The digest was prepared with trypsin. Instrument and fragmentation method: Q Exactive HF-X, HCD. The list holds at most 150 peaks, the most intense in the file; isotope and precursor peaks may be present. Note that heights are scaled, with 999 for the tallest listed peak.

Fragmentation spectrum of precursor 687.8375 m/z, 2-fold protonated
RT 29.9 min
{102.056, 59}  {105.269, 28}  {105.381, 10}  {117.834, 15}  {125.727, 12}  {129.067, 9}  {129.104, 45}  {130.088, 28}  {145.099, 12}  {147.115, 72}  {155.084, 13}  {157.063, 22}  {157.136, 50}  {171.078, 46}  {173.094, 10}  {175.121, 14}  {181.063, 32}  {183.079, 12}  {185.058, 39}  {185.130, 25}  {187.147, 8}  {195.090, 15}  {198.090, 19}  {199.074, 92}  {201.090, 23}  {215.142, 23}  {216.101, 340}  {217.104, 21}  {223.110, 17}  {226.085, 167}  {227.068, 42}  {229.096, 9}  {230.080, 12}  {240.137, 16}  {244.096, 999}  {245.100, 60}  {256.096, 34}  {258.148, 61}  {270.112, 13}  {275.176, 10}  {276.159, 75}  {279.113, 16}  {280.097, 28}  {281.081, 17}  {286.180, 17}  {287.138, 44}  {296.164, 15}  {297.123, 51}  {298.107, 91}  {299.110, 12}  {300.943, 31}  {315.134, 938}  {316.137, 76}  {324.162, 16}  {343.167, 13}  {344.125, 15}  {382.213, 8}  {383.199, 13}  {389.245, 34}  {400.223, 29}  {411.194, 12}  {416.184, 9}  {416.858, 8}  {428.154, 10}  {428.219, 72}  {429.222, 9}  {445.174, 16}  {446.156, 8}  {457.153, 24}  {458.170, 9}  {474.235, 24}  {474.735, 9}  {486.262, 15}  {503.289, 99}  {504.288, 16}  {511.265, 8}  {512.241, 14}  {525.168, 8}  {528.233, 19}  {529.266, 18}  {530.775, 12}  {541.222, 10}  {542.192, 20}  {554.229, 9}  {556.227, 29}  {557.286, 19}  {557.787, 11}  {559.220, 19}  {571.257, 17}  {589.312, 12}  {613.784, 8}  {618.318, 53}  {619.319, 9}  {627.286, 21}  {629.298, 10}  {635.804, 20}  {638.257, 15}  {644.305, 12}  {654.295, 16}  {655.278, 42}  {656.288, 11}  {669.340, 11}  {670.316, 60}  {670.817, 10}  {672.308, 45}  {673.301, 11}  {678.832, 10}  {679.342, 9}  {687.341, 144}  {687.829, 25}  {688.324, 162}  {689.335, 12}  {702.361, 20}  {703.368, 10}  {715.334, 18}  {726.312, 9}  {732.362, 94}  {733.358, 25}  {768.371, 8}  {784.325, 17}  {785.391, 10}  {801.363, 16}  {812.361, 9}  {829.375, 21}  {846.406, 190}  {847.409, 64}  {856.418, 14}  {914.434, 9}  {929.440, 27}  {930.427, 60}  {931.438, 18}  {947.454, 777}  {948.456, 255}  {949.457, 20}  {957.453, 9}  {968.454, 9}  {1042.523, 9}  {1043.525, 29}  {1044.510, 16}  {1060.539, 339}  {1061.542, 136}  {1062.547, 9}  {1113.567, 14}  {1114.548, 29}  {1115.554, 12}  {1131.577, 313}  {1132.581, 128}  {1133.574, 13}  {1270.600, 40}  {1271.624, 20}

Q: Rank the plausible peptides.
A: NEAITNNDNIEK 0.99

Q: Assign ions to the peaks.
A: 147.12 = y1; 276.16 = y2; 389.25 = y3; 503.29 = y4; 618.32 = y5; 732.36 = y6; 846.41 = y7; 947.45 = y8; 474.24 = y8++; 1060.54 = y9; 530.78 = y9++; 1131.58 = y10; 244.10 = b2; 315.13 = b3; 428.22 = b4; 529.27 = b5; 129.10 = y1-H2O; 130.09 = y1-NH3; 258.15 = y2-H2O; 486.26 = y4-NH3; 715.33 = y6-NH3; 829.38 = y7-NH3; 929.44 = y8-H2O; 930.43 = y8-NH3; 1042.52 = y9-H2O; 1113.57 = y10-H2O; 1114.55 = y10-NH3; 557.29 = y10-H2O++; 226.09 = b2-H2O; 227.07 = b2-NH3; 297.12 = b3-H2O; 298.11 = b3-NH3; 411.19 = b4-NH3; 512.24 = b5-NH3; 216.10 = a2; 287.14 = a3; 400.22 = a4; 678.83 = prec-H2O++; 157.14 = internal AI-CO; 173.09 = internal EA-CO; 183.08 = internal EA-H2O; 185.13 = internal AI; 187.15 = internal IT-CO; 201.09 = internal EA; 215.14 = internal IT; 229.10 = internal NN; 230.08 = internal ND; 286.18 = internal AIT; 343.17 = internal DNI; 344.13 = internal NND; 445.17 = internal TNND; 458.17 = internal NNDN; 102.06 = imm(E); 217.10 = a2 13C; 245.10 = b2 13C; 299.11 = b3-NH3 13C; 316.14 = b3 13C; 429.22 = b4 13C; 474.74 = y8++ 13C; 504.29 = y4 13C; 557.79 = y10-H2O++ 13C; 619.32 = y5 13C; 733.36 = y6 13C; 847.41 = y7 13C; 931.44 = y8-NH3 13C; 948.46 = y8 13C; 949.46 = y8 13C2; 1061.54 = y9 13C; 1062.55 = y9 13C2; 1115.55 = y10-NH3 13C; 1132.58 = y10 13C; 1133.57 = y10 13C2

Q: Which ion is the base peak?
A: The identity of the m/z 244.096 peak is b2: the first 2 residues (NE), charge 1+.

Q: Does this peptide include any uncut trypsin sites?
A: No, none.